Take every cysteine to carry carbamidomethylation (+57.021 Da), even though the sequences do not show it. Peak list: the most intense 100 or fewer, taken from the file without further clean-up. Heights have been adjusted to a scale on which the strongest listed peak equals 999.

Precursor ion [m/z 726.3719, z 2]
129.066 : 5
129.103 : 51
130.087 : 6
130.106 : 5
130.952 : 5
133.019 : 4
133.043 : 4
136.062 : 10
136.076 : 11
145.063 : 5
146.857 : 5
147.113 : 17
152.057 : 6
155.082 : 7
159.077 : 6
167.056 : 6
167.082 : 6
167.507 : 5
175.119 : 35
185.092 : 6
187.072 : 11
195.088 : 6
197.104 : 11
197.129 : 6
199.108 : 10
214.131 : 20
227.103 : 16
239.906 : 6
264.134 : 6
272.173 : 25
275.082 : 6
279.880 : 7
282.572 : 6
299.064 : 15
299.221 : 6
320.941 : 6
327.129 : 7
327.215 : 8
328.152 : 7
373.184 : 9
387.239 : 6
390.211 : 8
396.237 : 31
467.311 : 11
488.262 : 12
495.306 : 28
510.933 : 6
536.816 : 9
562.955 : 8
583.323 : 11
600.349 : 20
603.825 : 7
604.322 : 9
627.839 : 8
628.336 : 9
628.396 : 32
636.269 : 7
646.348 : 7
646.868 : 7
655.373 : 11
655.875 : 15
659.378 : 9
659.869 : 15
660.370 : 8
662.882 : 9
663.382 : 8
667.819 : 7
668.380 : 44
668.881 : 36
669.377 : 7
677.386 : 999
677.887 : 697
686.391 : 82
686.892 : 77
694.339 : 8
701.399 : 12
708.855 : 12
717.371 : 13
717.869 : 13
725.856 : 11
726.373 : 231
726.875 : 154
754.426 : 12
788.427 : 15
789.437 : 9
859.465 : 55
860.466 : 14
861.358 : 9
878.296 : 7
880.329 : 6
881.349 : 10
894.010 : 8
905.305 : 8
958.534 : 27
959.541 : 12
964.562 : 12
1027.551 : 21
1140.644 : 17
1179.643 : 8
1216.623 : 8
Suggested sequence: GRLS[+79.9663]VASTPISQR, probability 0.99
Modified residues: phosphorylation on S4 | Calculated monoisotopic mass: 1450.7293 Da | Precursor mass error: -0.1 ppm | Matched intensity: 75% | Cleavages seen: 9 of 12 | Order not shown by the fragments: G1-R2, P9-I10, S11-Q12
Peaks accounted for:
- y1, 175.119
- y3, 390.211
- y5, 600.349
- y6, 701.399
- y7, 788.427
- y8, 859.465
- y9, 958.534
- b2, 214.131
- b3, 327.215
- y3-NH3, 373.184
- y5-NH3, 583.323
- y10-H3PO4, 1027.551
- y11-H3PO4, 1140.644
- b2-NH3, 197.104
- b4-H3PO4, 396.237
- b5-H3PO4, 495.306
- b8-H3PO4, 754.426
- b10-H3PO4, 964.562
- b12-H3PO4, 1179.643
- a3, 299.221
- prec-H3PO4^2+, 677.386
- prec-H2O^2+, 717.371
- prec^2+, 726.373
- internal-AS, 159.077
- internal-TP, 199.108
- prec-H3PO4^2+ 13C, 677.887
- prec-H2O^2+ 13C, 717.869
- prec^2+ 13C, 726.875
- y7 13C, 789.437
- y8 13C, 860.466
- y9 13C, 959.541

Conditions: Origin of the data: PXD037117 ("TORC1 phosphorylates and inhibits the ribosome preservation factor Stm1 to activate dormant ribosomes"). The study's record names Saccharomyces cerevisiae and Homo sapiens. Acquisition instrument: Orbitrap Fusion Lumos.